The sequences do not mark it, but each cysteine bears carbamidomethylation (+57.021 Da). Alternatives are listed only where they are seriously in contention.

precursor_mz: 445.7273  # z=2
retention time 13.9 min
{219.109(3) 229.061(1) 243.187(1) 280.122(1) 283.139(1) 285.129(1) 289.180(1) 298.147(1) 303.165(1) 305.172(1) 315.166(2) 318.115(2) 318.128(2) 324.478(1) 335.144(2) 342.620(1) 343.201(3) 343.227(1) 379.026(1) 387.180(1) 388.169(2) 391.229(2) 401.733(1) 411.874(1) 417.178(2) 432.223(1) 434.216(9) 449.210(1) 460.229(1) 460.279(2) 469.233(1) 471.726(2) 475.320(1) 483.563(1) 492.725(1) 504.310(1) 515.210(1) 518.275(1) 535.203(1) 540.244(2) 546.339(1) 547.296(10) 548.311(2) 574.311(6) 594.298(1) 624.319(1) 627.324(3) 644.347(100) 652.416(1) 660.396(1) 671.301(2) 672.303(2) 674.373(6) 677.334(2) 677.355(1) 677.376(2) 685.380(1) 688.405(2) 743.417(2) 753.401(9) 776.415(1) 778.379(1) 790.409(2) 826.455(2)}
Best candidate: M(+15.99)VPLVCR
Probability correct: 0.50
Alternatives: M(+15.99)VPIVCR - 0.50
Neutral mass: 889.440 Da
Peak identities, assuming the first: 335.144 is y2, 434.216 is y3, 547.296 is y4, 644.347 is y5, 743.417 is y6, 318.115 is y2-NH3, 627.324 is y5-NH3

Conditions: The digest was prepared with trypsin.